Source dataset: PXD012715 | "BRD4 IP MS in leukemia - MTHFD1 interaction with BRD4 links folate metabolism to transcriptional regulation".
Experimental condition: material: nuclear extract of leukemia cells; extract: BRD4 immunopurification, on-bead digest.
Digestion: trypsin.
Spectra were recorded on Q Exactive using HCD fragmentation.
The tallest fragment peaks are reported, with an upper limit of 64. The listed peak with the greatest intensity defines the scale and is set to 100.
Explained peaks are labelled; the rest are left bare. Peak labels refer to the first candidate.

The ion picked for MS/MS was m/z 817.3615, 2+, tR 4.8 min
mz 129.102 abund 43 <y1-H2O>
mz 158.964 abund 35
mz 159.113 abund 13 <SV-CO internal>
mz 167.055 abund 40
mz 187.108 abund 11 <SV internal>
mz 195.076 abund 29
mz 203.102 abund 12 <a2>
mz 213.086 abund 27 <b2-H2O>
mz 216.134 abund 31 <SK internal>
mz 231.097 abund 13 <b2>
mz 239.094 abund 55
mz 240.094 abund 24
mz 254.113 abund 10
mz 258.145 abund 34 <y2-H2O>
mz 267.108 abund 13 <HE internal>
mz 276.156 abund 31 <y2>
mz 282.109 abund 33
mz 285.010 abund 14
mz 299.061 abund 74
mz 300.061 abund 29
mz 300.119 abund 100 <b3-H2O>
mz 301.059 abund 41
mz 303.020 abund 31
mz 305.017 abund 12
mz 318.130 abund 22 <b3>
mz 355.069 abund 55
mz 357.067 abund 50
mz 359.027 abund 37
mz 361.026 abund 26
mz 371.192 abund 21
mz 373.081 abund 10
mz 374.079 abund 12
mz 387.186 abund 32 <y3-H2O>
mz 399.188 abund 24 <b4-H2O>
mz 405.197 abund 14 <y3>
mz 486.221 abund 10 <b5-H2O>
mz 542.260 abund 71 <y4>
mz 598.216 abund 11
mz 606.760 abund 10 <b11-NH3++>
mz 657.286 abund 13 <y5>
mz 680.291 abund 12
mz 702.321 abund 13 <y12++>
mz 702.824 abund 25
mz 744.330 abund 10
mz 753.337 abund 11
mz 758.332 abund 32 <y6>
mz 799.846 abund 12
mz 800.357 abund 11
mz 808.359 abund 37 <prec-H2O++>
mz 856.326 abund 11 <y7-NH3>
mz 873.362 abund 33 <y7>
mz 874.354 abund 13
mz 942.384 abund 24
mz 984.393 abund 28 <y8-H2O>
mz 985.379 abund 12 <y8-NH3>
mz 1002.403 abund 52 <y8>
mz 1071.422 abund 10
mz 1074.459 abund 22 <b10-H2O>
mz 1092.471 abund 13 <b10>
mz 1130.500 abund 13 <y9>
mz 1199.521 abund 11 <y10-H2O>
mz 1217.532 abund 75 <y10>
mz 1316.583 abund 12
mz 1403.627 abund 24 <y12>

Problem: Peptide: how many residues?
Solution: A total of 14 residues.

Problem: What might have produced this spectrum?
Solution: ETSVSKEDTDHEEK [99%]

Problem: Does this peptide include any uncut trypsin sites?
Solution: Number missed: 1, directly after K6.

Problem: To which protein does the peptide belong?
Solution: PC4 and SFRS1-interacting protein (PSIP1, O75475), residues 114 to 127.

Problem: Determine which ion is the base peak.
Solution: The peak at m/z 300.119 is b3-H2O: the first 3 residues (ETS), charge 1+ after loss of water.

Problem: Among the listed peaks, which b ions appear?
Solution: b2, b3 and b10.